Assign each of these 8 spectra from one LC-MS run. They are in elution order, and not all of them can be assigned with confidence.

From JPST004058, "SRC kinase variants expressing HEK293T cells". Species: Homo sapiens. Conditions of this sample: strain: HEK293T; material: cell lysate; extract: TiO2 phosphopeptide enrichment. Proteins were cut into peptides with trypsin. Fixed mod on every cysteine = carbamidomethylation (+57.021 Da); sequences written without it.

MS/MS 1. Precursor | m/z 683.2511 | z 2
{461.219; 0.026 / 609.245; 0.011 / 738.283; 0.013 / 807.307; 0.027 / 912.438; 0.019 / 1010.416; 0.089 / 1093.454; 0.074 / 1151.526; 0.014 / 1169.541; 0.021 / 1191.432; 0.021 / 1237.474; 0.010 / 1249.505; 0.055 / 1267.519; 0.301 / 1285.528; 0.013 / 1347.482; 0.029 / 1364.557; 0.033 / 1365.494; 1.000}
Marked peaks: y4 = 461.219 | y8 = 1010.416 | y9 = 1191.432 | b5 = 609.245 | b6 = 738.283 | y8-H3PO4 = 912.438 | y9-H3PO4 = 1093.454 | b7-H3PO4 = 807.307 | parent = 1365.494
Suggested sequence: SST[+79.9663]PRES[+79.9663]PCGK
Posterior probability: 0.98
Not ruled out: none close

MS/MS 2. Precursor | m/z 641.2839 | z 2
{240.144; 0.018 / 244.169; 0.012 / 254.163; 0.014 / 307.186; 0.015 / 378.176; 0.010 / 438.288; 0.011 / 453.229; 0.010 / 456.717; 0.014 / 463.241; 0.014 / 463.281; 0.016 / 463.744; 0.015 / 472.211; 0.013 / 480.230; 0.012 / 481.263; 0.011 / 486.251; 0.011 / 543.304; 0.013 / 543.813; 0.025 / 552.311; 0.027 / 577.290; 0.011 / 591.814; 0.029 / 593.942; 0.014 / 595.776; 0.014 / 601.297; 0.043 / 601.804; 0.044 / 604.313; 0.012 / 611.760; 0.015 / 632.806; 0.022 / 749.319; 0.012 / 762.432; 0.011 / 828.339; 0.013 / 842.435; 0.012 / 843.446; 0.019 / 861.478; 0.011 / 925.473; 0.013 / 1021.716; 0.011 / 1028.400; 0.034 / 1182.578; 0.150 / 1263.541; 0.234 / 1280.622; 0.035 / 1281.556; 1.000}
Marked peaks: y3 = 472.211 | y5 = 828.339 | y7 = 1028.400 | b2 = 254.163 | b3-H2O = 307.186 | parent = 1281.556
Suggested sequence: RPAEIY[+79.9663]HCR
Posterior probability: 0.90
Not ruled out: none close

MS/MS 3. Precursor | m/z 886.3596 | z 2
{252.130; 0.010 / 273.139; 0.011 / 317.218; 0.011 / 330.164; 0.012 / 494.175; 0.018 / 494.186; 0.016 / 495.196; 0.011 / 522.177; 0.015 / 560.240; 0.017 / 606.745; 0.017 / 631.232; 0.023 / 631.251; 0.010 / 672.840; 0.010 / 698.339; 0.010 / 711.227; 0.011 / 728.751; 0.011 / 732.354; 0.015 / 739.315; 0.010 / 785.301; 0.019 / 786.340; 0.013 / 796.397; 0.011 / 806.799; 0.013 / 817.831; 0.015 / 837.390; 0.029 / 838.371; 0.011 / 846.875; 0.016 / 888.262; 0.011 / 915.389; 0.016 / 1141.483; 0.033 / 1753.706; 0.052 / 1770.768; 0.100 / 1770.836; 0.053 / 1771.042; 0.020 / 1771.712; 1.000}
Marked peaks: y3 = 317.218 | y4 = 560.240 | y6 = 786.340 | y7 = 915.389 | y9 = 1141.483 | y12(2+) = 817.831 | b3 = 494.175 | b4 = 631.232 | b9(2+) = 606.745 | y10-NH3(2+) = 631.251 | parent = 1771.712
Suggested sequence: HY[+79.9663]LHPEEPEY[+79.9663]LGK
Posterior probability: 0.90
Not ruled out: none close

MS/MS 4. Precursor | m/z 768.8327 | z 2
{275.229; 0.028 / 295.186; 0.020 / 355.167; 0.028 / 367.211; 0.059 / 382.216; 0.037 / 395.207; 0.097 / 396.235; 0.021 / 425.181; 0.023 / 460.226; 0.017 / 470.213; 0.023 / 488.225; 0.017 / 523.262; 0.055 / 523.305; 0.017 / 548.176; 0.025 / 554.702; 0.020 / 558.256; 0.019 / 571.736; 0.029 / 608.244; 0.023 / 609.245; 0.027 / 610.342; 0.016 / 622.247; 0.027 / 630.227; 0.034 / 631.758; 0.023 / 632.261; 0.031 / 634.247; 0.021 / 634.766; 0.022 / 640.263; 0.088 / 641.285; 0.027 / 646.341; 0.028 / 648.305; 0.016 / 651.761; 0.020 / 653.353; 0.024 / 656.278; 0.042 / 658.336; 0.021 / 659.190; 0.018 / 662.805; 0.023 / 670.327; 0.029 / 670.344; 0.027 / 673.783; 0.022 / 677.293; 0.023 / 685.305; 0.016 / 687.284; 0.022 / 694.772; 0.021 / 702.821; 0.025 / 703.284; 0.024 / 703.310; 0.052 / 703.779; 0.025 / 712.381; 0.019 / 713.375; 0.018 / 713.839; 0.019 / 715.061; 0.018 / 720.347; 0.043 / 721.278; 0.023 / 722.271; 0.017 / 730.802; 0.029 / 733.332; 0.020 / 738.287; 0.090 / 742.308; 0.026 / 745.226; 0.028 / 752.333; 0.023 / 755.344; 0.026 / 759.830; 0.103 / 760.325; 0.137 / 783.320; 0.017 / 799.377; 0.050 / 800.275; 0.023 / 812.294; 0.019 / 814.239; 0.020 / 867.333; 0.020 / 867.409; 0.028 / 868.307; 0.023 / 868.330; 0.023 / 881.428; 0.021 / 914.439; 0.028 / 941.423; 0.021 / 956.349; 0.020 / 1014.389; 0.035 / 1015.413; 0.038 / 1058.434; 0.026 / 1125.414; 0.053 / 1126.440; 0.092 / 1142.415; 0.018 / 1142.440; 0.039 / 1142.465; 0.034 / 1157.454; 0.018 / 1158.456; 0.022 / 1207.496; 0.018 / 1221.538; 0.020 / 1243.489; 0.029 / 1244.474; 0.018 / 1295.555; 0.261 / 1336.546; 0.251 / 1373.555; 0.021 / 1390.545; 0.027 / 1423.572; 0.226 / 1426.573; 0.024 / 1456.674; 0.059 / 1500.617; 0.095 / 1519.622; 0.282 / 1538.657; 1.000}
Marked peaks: y5 = 738.287 | y6 = 867.333 | y7 = 1014.389 | y8 = 1142.465 | y8(2+) = 571.736 | y9(2+) = 640.263 | y10 = 1336.546 | y11 = 1423.572 | b4 = 395.207 | b5 = 523.262 | b6 = 670.327 | b7 = 799.377 | b10 = 1243.489 | b10(2+) = 622.247 | b11 = 1390.545 | y8-NH3 = 1125.414 | y9-NH3(2+) = 631.758 | y11-H2O(2+) = 703.284 | y11-NH3(2+) = 703.779 | a4 = 367.211 | parent-H2O(2+) = 759.830 | parent-NH3(2+) = 760.325 | internal GHQF = 470.213 | y9-NH3(2+)+i = 632.261
Suggested sequence: LSGHQFENY[+79.9663]SFK
Posterior probability: 0.99
Not ruled out: none close

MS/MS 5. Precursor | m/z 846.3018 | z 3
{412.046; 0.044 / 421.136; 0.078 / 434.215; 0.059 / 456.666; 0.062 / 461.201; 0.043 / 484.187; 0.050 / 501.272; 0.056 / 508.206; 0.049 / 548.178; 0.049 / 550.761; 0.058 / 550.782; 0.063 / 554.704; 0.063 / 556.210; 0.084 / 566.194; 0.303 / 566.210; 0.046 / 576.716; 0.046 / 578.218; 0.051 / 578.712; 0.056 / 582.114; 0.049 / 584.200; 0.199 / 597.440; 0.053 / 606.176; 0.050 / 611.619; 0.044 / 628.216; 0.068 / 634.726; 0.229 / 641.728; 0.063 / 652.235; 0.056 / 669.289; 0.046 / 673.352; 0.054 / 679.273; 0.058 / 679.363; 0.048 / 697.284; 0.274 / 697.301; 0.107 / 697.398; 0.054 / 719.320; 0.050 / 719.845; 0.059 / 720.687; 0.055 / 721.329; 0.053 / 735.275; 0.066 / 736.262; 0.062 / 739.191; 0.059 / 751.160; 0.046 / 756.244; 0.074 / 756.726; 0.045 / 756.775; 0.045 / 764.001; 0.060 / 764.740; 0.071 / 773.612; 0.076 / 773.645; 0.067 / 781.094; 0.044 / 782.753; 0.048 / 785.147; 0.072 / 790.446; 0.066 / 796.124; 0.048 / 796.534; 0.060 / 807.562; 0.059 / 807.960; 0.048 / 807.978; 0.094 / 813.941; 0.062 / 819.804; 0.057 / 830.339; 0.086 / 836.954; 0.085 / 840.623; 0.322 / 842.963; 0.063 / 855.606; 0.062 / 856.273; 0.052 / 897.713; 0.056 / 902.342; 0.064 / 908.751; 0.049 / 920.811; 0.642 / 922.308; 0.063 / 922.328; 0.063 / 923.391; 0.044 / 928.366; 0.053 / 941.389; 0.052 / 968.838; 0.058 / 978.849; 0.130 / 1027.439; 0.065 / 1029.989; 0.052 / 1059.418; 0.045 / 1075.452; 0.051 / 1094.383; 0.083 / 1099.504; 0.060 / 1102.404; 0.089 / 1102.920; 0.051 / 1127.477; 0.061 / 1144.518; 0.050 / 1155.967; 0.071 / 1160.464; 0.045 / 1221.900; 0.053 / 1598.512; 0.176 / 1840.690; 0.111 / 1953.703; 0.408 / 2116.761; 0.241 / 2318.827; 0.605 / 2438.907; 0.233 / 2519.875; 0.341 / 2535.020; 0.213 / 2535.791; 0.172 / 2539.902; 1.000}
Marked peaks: y13(2+) = 634.726 | y14(2+) = 756.244 | y15 = 1598.512 | y17(2+) = 920.811 | y18 = 1953.703 | y19 = 2116.761 | y20(2+) = 1102.404 | y20(3+) = 735.275 | y21 = 2318.827 | y21(3+) = 773.612 | b4 = 421.136 | b5 = 584.200 | b6 = 697.284 | y18-H3PO4(2+) = 928.366 | y18-NH3(2+) = 968.838 | b5-H2O = 566.194 | b6-H2O = 679.273 | a5 = 556.210 | a6 = 669.289 | parent-NH3(3+) = 840.623
Suggested sequence: SMDSYLNQSY[+79.9663]GMDNHS[+79.9663]GGGGGSR
Posterior probability: 0.75
Not ruled out: SMDSYLNQSY[+79.9663]GMDNHSGGGGGS[+79.9663]R, probability 0.10; SMDSYLNQSYGMDNHS[+79.9663]GGGGGS[+79.9663]R, probability 0.05
Too few site-determining ions to place the modification firmly.

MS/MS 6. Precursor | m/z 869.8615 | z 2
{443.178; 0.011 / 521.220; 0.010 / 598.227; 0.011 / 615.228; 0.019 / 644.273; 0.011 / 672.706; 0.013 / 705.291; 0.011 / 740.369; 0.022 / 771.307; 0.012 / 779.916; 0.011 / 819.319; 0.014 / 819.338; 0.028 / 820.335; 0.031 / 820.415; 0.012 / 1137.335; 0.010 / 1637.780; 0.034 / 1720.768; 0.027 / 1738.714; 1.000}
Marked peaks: y13(2+) = 819.338 | b4 = 443.178 | b6 = 615.228 | parent = 1738.714
Suggested sequence: TPEDGDY[+79.9663]SYEIIEK
Posterior probability: 0.30
Not ruled out: TPEDGDYSY[+79.9663]EIIEK, probability 0.20; TPEDGDYS[+79.9663]YEIIEK, probability 0.10; something else, probability 0.40
Too few site-determining ions to place the modification firmly.

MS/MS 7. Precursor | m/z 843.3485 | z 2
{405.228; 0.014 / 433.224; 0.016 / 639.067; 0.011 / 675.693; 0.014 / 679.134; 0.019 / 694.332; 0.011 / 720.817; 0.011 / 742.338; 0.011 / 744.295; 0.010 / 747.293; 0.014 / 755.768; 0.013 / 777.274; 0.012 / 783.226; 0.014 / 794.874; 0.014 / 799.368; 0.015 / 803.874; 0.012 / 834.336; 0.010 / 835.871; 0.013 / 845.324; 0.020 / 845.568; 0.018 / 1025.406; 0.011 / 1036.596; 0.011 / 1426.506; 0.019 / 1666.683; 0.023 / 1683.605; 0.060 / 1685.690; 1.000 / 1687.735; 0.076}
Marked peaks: y5 = 747.293 | y7 = 1025.406 | b3 = 433.224 | b10 = 1426.506 | a3 = 405.228 | parent-H2O(2+) = 834.336 | parent = 1685.690
Suggested sequence: FERPMDYY[+79.9663]EDLK
Posterior probability: 0.80
Not ruled out: FERPMDY[+79.9663]YEDLK, probability 0.10
Too few site-determining ions to place the modification firmly.

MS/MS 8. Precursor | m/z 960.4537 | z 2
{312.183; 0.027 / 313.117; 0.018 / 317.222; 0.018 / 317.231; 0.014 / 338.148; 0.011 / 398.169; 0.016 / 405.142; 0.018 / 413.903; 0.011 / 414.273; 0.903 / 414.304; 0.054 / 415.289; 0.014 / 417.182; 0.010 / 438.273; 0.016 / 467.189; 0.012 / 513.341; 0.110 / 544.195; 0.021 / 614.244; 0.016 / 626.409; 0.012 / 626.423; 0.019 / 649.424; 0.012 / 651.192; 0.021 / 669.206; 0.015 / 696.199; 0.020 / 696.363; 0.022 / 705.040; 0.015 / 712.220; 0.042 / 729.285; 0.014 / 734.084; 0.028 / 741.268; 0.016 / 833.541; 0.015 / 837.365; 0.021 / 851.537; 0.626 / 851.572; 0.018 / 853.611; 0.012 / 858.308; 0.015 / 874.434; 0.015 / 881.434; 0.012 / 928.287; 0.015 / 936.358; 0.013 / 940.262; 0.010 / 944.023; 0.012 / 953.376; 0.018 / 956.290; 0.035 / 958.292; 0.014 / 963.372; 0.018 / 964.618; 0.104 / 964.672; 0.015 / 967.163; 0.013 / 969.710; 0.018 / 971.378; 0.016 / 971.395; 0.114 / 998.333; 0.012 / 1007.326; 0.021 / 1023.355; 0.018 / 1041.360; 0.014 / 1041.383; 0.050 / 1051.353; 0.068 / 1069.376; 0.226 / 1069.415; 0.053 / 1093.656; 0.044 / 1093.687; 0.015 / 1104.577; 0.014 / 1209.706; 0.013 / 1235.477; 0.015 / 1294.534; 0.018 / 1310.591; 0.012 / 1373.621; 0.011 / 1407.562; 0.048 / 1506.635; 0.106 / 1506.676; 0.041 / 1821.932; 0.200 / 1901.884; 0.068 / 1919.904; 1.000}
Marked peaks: y3 = 317.222 | y4 = 414.273 | y5 = 513.341 | y6 = 626.423 | y8 = 851.537 | y9 = 964.618 | y10 = 1093.656 | b6 = 712.220 | b8 = 956.290 | b9 = 1069.376 | b12 = 1407.562 | b13 = 1506.635 | b4-H2O = 398.169 | b6-H3PO4 = 614.244 | b8-H3PO4 = 858.308 | b9-H3PO4 = 971.395 | b9-H2O = 1051.353 | a9 = 1041.383 | parent = 1919.904 | internal PQLV = 438.273
Suggested sequence: ATNES[+79.9663]EDEIPQLVPIGK
Posterior probability: 0.70
Not ruled out: AT[+79.9663]NESEDEIPQLVPIGK, probability 0.30
Too few site-determining ions to place the modification firmly.